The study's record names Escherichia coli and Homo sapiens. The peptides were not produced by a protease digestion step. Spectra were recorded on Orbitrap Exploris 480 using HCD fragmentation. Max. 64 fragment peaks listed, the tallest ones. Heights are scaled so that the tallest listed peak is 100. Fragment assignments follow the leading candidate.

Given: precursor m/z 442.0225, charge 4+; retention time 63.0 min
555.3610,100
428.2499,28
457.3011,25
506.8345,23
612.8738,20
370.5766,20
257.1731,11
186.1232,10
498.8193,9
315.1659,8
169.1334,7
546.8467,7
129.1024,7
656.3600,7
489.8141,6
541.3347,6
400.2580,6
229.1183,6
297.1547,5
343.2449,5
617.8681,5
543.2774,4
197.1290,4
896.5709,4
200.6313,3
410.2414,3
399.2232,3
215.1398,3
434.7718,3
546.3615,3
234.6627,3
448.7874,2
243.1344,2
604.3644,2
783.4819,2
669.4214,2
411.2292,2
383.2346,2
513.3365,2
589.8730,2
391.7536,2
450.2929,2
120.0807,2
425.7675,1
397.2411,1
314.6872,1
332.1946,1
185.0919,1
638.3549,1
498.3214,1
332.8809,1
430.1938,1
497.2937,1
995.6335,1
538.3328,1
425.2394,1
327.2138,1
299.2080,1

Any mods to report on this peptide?
The answer is no.

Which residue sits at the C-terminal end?
L/I = leucine or isoleucine.

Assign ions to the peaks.
y5++ 343.2449
y7++ 457.3011
y8++ 506.8345
y9++ 555.3610
y9+++ 370.5766
y10++ 612.8738
y11++ 669.4214
b2+ 186.1232
b3+ 315.1659
b4+ 428.2499
b5+ 541.3347
b6+ 656.3600
y6-NH3+ 783.4819
y6-H2O++ 391.7536
y7-NH3+ 896.5709
y7-NH3++ 448.7874
y8-NH3+ 995.6335
y8-NH3++ 498.3214
y9-NH3++ 546.8467
y10-NH3++ 604.3644
b3-H2O+ 297.1547
b4-H2O+ 410.2414
b6-H2O+ 638.3549
a4+ 400.2580
a5+ 513.3365
internal-PV-CO 169.1334
internal-PV 197.1290
internal-EI-CO 215.1398
internal-ID 229.1183
internal-EI 243.1344
internal-IDPV 425.2394

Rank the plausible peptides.
GKEIIDPVLDRIRKL
Match probability: 99%

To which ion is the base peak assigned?
m/z 555.3610 is due to y9++, that is, the last 9 residues (PVLDRIRKL), charge 2+.